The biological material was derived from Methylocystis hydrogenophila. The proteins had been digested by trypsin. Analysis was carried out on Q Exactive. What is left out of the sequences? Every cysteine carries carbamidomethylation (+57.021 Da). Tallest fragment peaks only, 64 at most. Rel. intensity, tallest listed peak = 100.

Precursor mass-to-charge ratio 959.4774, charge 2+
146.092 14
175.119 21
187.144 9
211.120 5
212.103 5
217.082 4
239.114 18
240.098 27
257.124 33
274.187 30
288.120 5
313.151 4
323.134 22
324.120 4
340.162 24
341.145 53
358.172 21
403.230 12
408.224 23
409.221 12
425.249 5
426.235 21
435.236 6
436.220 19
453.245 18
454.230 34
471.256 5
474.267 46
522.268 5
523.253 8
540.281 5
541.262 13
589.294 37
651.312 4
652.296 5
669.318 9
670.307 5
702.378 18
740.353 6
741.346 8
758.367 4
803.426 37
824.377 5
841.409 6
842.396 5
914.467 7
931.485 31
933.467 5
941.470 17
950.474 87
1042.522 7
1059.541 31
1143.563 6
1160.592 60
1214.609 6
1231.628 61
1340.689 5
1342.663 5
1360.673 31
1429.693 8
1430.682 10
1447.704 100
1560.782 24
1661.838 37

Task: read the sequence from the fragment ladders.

The precursor at m/z 959.4774 with charge 2+ has a neutral mass of 1916.940 Da.

y ions read from the C-terminal end; the starting point is water plus a proton (19.018):
y1 175.119: +156.101 = R
y2 274.187: +99.068 = V
y3 403.230: +129.043 = E
y4 474.267: +71.037 = A
y5 589.294: +115.027 = D
y6 702.378: +113.084 = L/I
y7 803.426: +101.048 = T
y8 931.485: +128.059 = Q
y9 1059.541: +128.056 = Q
y10 1160.592: +101.051 = T
y11 1231.628: +71.036 = A
y12 1360.673: +129.045 = E
y13 1447.704: +87.031 = S
y14 1560.782: +113.078 = L/I
y15 1661.838: +101.056 = T
What remains between the final y ion and the whole peptide (MH+)? 256.11 = possibly Q + Q

With a proton (1.007) as the starting point, the b ladder from the N-terminus reads:
b2 257.124: +256.117 = possibly Q + Q
b3 358.172: +101.048 = T
b4 471.256: +113.084 = L/I
b 758.367: +287.111 = tentatively T + W, order unknown

From these steps alone: [gap 256.117]TLSEATQQTLDAEVR. L stands for leucine or isoleucine, which have the same mass.

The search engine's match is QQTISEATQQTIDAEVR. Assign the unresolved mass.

Gap 256.117 -> QQ (256.117)
Its calculated mass is 1916.944 Da, and the precursor gives 1916.940.

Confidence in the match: almost certain, 99%
Explained peaks: y1 = 175.119; internal SE = 217.082; b2-H2O = 239.114; b2-NH3 = 240.098; b2 = 257.124; y2 = 274.187; internal SEA = 288.120; b3-H2O = 340.162; b3-NH3 = 341.145; b3 = 358.172; y3 = 403.230; b4-H2O = 453.245; b4-NH3 = 454.230; b4 = 471.256; y4 = 474.267; b5-H2O = 540.281; b5-NH3 = 541.262; y5 = 589.294; b6-H2O = 669.318; b6-NH3 = 670.307; y6 = 702.378; b7-H2O = 740.353; b7-NH3 = 741.346; b7 = 758.367; y7 = 803.426; b8-H2O = 841.409; b8-NH3 = 842.396; y8 = 931.485; precursor-H2O++ = 950.474; y9-NH3 = 1042.522; y9 = 1059.541; y10-NH3 = 1143.563; y10 = 1160.592; y11-NH3 = 1214.609; y11 = 1231.628; y12-H2O = 1342.663; y12 = 1360.673; y13-H2O = 1429.693; y13-NH3 = 1430.682; y13 = 1447.704; y14 = 1560.782; y15 = 1661.838